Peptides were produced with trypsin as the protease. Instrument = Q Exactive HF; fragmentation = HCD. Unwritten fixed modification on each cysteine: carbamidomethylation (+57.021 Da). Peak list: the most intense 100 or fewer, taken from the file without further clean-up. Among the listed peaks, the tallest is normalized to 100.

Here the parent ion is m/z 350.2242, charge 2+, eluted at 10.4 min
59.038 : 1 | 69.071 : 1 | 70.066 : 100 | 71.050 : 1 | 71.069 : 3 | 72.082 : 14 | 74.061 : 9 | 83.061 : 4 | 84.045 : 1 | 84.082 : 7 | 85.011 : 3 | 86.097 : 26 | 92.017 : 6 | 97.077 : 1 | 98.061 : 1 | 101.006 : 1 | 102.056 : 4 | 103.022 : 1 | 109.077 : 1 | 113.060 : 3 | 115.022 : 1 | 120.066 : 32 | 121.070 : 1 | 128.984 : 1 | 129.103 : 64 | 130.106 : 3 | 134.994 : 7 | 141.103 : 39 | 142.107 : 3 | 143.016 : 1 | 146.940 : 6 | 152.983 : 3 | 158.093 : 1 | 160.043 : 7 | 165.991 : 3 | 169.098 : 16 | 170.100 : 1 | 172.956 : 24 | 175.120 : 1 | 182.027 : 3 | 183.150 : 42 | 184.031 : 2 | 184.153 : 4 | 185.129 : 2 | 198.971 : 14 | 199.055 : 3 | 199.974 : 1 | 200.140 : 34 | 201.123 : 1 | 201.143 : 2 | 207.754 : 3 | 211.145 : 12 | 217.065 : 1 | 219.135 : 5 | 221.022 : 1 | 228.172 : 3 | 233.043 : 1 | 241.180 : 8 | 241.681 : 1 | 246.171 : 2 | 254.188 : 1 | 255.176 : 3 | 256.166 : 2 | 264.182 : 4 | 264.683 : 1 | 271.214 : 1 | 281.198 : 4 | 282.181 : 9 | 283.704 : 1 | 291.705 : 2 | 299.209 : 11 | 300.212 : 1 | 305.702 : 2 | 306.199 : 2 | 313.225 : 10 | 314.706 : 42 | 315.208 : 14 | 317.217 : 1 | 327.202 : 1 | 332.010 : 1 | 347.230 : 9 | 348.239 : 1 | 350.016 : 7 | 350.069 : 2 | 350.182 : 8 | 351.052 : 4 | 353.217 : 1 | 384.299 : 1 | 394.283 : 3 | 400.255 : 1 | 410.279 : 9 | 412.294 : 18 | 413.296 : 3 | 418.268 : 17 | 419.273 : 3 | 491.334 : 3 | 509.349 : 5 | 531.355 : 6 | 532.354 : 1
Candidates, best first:
1) APIAKVT | 99%
Mods: none
Elemental formula: C32H58N8O9
Theoretical neutral mass: 698.4327 Da
Precursor error: +1.7 ppm
Matched intensity: 69%
Backbone bonds with an ion: 6 of 6
Termini: one end was not made by the enzyme
Stretches of unproven order: none
What each peak is: y1 at 120.066, y2 at 219.135, y3 at 347.230, y4 at 418.268, y5 at 531.355, y6^2 at 314.706, b2 at 169.098, b3 at 282.181, b4 at 353.217, y1-H2O at 102.056, y2-H2O at 201.123, y4-H2O at 400.255, y6-H2O^2 at 305.702, a2 at 141.103, a3 at 254.188, internal PI-CO at 183.150, internal IA at 185.129, internal AK at 200.140, internal PI at 211.145, internal KV at 228.172, internal AKV at 299.209, internal IAK at 313.225, internal PIAK at 410.279, internal IAKV at 412.294, internal PIAKV at 509.349, immonium P at 70.066, immonium V at 72.082, immonium T at 74.061, immonium K-NH3 at 84.082, immonium L/I at 86.097, immonium P M+1 at 71.069, y1 M+1 at 121.070, a2 M+1 at 142.107, b2 M+1 at 170.100, internal PI-CO M+1 at 184.153, internal AK M+1 at 201.143, internal AKV M+1 at 300.212, y6^2 M+1 at 315.208, internal IAKV M+1 at 413.296, y4 M+1 at 419.273, y5 M+1 at 532.354